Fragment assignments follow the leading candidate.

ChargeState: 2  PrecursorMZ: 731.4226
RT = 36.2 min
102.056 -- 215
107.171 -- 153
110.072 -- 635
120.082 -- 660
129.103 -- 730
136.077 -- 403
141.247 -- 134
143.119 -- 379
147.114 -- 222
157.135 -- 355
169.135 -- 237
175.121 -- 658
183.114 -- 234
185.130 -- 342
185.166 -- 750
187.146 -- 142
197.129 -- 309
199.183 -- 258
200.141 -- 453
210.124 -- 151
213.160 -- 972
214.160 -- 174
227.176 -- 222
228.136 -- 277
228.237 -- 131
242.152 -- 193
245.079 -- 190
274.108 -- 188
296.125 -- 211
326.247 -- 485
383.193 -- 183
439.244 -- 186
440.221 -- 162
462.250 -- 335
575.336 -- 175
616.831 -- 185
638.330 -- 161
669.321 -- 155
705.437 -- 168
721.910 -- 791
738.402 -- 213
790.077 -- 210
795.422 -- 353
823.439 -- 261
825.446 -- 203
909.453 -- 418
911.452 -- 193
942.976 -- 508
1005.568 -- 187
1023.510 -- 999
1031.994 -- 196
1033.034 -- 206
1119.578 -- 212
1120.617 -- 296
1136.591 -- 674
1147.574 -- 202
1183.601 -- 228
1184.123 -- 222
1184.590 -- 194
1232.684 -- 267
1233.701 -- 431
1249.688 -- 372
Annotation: 175.121 [y1], 462.250 [y4], 575.336 [y5], 738.402 [y6], 795.422 [y7], 909.453 [y8], 1023.510 [y9], 1136.591 [y10], 1249.688 [y11], 213.160 [b2], 326.247 [b3], 1119.578 [y10-NH3], 616.831 [y11-NH3(2+)], 185.166 [a2], 136.077 [immonium Y]
Leading candidate: IVILNNGYLGMVR (confidence 0.99)
Modifications: none; Elemental formula: C66H112N18O17S; Theoretical neutral mass: 1460.8174 Da; Precursor error: +9.1 ppm; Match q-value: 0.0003; Observed mass: 1460.831 Da; Residues the ladder does not order: I1-V2, G10-V12

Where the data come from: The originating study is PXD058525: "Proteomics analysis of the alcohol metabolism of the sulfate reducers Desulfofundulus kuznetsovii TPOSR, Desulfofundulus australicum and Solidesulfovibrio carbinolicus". Sample details: material: cells; genotype: wild type; treatment: electron donor: methanol; dose: 20 mM; medium: sulfate basal medium with cobalt and vitamin B12; time: mid-exponential phase. Digestion: trypsin. Acquisition details: instrument Orbitrap Exploris 480, fragmentation HCD.